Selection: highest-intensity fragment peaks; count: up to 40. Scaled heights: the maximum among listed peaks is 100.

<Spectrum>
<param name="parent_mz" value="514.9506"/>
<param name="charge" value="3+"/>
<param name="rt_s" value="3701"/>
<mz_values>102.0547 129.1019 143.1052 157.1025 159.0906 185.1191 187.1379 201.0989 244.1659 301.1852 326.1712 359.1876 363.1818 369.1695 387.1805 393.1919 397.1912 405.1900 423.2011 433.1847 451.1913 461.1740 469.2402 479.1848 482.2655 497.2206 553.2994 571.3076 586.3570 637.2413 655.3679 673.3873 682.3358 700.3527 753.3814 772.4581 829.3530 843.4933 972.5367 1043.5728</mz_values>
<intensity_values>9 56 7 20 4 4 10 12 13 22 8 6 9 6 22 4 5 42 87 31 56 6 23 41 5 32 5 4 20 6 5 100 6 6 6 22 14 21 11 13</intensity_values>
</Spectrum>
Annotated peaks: y7 673.3873 | a2 129.1019 | y3 301.1852 | y8 772.4581 | y9 843.4933 | y6 586.3570 | y2 244.1659 | y11 1043.5728 | y10 972.5367 | immonium E 102.0547 | b7 700.3527 | b7-H2O 682.3358 | b8-H2O 753.3814 | b6-H2O 553.2994 | b5-H2O 482.2655 | b6 571.3076
Candidates, best first:
- GVETLAEAVSATLGPK (prob. 99%)
Elemental formula: C67H115N17O24 | Matched intensity: 41% | Stretches of unproven order: G1-L5, A11-L13, P15-K16

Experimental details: Digestion was done with trypsin.